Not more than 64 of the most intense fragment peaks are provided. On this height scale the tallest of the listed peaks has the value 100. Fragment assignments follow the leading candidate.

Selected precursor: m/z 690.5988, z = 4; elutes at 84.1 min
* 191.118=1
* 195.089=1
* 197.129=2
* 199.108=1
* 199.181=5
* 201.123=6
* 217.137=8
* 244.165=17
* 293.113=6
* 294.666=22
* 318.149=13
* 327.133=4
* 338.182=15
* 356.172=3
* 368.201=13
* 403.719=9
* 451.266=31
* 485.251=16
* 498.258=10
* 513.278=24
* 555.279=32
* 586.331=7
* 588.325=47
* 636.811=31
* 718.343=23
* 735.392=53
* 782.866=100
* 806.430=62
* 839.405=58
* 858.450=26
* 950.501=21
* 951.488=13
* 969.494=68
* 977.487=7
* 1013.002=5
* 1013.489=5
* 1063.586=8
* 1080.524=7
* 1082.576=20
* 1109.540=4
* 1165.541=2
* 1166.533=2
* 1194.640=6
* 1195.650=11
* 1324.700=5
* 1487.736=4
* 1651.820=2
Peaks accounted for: b4-NH3++ 191.118, internal YE 293.113, y4++ 294.666, internal YY 327.133, y2+ 338.182, internal AFH 356.172, y5++ 368.201, y6++ 403.719, y3+ 451.266, y7++ 485.251, b9++ 498.258, b5+ 513.278, b10++ 555.279, y4+ 588.325, b11++ 636.811, b12++ 718.343, y5+ 735.392, b13++ 782.866, y6+ 806.430, b14++ 839.405, b8+ 858.450, y7+ 969.494, b16++ 977.487, b17++ 1013.002, y8+ 1082.576, y10+ 1324.700
Assignment: ARAVDLMTHNYYELLYAFHIYR (confident)
Elemental formula: C129H187N33O33S; Calculated monoisotopic mass: 2758.3690 Da; Share of listed intensity explained: 83%; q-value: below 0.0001; Source protein: Nuclear pore complex protein Nup160 (Nup160, Q9Z0W3); Location: 1036-1057; Neutral mass: 2758.366 Da; Order taken from the database: A1-D5, L6-T8, Y21-R22

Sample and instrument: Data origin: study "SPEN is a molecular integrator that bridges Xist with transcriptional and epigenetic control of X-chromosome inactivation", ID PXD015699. Sample organism: Mus musculus. Protein cleavage by trypsin. Recorded with HCD fragmentation (instrument: Q Exactive HF-X).